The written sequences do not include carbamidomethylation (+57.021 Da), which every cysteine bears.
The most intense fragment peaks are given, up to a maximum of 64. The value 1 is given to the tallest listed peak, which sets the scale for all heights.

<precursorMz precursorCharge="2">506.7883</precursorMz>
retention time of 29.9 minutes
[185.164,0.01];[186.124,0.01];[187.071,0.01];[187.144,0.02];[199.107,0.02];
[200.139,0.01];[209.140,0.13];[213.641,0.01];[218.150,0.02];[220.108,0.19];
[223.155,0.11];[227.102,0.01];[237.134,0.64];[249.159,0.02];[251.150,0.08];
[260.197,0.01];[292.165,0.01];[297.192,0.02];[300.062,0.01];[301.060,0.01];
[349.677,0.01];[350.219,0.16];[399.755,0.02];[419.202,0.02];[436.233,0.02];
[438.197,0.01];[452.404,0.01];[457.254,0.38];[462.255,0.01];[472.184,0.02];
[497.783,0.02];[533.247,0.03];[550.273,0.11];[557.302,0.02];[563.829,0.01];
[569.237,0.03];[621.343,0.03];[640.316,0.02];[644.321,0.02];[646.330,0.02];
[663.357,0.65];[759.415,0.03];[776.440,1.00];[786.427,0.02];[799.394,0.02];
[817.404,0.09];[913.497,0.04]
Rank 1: VHILNNFR (almost certain)
Mods: none; Mass error: +0.6 ppm; Backbone bonds with an ion: 5 of 7; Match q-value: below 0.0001; Source protein: Thiosulfate sulfurtransferase-like protein (CTHT_0048050, G0SAW7); Location: 171-178; Observed mass: 1011.562 Da; Residues the ladder does not order: N6-R8
Annotated peaks: 436.233: y3, 550.273: y4, 663.357: y5, 776.440: y6, 913.497: y7, 457.254: y7²⁺, 237.134: b2, 350.219: b3, 419.202: y3-NH3, 533.247: y4-NH3, 646.330: y5-NH3, 759.415: y6-NH3, 209.140: a2, 497.783: precursor-H2O²⁺, 223.155: HI-CO internal, 251.150: HI internal

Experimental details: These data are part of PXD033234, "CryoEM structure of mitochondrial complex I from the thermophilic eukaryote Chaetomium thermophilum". Taxonomy: Thermochaetoides thermophila. Sample conditions: material: purified mitochondrial complex I. The proteins were cleaved with trypsin. Fragmentation: HCD; instrument: Orbitrap Fusion Lumos.